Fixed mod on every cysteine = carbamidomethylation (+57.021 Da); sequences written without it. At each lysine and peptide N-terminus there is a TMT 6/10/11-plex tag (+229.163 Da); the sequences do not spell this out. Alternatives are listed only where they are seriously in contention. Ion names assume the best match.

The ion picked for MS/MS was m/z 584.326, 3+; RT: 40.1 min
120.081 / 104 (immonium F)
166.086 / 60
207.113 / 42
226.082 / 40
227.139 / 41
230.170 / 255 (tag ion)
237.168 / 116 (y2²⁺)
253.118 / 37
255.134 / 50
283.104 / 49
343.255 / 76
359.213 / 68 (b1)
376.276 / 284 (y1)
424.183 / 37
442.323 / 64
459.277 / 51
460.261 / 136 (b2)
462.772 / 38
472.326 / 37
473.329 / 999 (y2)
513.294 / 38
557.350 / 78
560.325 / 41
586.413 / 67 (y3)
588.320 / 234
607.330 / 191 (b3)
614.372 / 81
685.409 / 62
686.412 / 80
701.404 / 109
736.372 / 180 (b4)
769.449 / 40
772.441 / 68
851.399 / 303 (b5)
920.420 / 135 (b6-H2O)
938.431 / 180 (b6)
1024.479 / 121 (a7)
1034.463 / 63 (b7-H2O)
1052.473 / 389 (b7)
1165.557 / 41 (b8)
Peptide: ETFEDSNLLPK
Assignment confidence: 99%
Chemical formula: C73[13C]8H129N15[15N]2O25
Calculated mass: 1749.9555 Da
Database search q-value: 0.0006
Source protein: Asparagine synthetase [glutamine-hydrolyzing] (Asns, P49088)
Protein positions: 450-460
Precursor neutral mass: 1749.956 Da
Residues the ladder does not order: none

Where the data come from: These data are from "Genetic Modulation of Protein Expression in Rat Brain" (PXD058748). The sample was obtained from Rattus norvegicus. The sample: material: whole brain. Enzymatic digestion was performed using trypsin. Instrument = Orbitrap Fusion; fragmentation = HCD.